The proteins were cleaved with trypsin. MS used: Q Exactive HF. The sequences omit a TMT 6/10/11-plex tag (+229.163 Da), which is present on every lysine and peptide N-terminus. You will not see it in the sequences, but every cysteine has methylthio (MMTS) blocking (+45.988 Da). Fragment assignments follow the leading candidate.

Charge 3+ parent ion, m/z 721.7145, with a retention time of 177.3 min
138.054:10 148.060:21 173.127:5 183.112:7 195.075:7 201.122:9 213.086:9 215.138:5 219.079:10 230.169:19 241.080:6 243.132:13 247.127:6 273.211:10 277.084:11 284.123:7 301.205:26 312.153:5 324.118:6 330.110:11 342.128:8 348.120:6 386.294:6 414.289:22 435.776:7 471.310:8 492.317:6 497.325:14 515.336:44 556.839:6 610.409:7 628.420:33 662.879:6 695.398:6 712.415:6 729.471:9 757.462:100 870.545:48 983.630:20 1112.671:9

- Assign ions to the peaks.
  m/z 148.060: y_1
m/z 173.127: internal TV-CO
m/z 183.112: internal TV-H2O
m/z 201.122: internal TV
m/z 215.138: internal LT
m/z 219.079: internal AM(ox)
m/z 230.169: tag ion
m/z 243.132: internal LE
m/z 247.127: y_2
m/z 273.211: a_1
m/z 277.084: internal M(ox)E
m/z 301.205: b_1
m/z 330.110: internal AM(ox)E-H2O
m/z 348.120: internal AM(ox)E
m/z 386.294: a_2
m/z 414.289: b_2
m/z 497.325: b_3-H2O
m/z 515.336: b_3
m/z 610.409: b_4-H2O
m/z 628.420: b_4
m/z 729.471: a_5
m/z 757.462: b_5
m/z 870.545: b_6
m/z 983.630: b_7
m/z 1112.671: b_8

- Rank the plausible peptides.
  ALTLELLEETVQAM(ox)EVE
Confidence: firm
Alternatives: -

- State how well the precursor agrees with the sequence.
  The m/z should be 721.7150 in theory, so the error is -0.7 ppm.

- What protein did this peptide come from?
  Proteasome subunit beta type-10 (Psmb10, Q4KM35, Rattus norvegicus), residues 257 to 273.

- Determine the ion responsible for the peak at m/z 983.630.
  That peak, m/z 983.630, is b_7: the first 7 residues (ALTLELL), charge 1+.

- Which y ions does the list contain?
  y1 and y2.